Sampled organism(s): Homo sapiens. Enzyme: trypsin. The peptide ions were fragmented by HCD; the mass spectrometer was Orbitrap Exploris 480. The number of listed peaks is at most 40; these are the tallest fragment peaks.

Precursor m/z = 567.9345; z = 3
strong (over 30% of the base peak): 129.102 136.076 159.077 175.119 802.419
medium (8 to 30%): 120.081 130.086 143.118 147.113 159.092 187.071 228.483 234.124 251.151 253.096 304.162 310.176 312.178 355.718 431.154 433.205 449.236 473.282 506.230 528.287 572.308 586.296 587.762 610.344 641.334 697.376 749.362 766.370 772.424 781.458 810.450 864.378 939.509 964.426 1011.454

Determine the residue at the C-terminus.
Arginine, written R.

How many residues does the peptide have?
Length: 15 residues.

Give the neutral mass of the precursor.
Using (m/z − 1.00728) × 3, the mass is 1700.782 Da.

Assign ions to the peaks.
y1 (175.119), y4 (473.282), y5 (610.344), y6 (697.376), y7 (810.450), y8 (939.509), y11^2 (641.334), b2 (187.071), y13-H2O^2 (749.362), a2 (159.077)

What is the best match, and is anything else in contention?
DASM(ox)LNDELSHINAR
Posterior probability: 99%

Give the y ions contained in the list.
y1, y4, y5, y6, y7, y8 and y11.

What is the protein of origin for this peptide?
E3 ubiquitin-protein ligase TRAF7 (TRAF7, Q6Q0C0), residues 357 to 371.